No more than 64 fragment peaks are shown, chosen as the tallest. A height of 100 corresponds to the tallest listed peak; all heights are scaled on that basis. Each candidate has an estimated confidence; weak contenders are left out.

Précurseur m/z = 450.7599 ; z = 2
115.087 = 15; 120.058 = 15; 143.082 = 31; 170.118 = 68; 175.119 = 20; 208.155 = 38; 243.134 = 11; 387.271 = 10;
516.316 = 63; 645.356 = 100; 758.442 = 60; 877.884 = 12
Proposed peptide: AALEELVR
Confidence: 99%
PTMs: none
Calculated monoisotopic mass: 899.5076 Da
Mass error: -2.6 ppm
Share of listed intensity explained: 70%
Bond coverage: 5 of 7
Source protein: Histidine--tRNA ligase, cytoplasmic (Hars1, Q61035)
Position in protein: 5-12
Observed mass: 899.505 Da
Ions assigned: {"115.087": "a2", "143.082": "b2", "175.119": "y1", "243.134": "int(LE)", "387.271": "y3", "516.316": "y4", "645.356": "y5", "758.442": "y6"}

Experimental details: The sample comes from Mus musculus. Experimental condition: strain: NIH3T3; material: cell lysate; extract: biotinylated 20(S)-hydroxycholesterol probe pulldown. Proteolysis was carried out with trypsin. Frag. method: HCD.